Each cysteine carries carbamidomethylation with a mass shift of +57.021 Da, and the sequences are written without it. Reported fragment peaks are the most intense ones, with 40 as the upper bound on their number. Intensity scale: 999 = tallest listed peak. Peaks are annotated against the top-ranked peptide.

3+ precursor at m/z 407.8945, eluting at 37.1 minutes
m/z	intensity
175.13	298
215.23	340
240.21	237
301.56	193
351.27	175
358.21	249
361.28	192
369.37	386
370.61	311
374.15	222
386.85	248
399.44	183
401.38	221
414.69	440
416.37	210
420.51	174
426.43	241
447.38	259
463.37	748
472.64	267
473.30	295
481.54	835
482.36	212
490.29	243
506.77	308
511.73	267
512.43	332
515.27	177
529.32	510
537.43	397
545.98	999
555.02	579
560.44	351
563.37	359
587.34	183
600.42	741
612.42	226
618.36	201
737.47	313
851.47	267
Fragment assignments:
y1+ +R 175.13
y3+ +LL 401.38
y4+ +Q 529.32
y5+ +A 600.42
y6+ +H 737.47
y6++ 369.37
y7+ +N 851.47
y7++ 426.43
y8++ +Q 490.29
y9++ +E 555.02
b9-H2O++ 515.27
a2+ 215.23
Best match: LEQNHAQLLR
Certainty: 0.99
Modifications: none
Formula: C52H88N18O16
Monoisotopic mass: 1220.6626 Da
Error: -0.7 ppm
Cleavages seen: 8 of 9

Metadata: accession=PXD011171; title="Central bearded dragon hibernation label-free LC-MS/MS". The specimen is from Pogona vitticeps. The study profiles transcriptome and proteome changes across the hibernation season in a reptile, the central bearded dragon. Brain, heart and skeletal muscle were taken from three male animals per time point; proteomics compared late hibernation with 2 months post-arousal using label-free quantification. Protein digestion was performed with trypsin. Instrument: Orbitrap Fusion Lumos. Fragment m/z values are accurate only to about 0.5.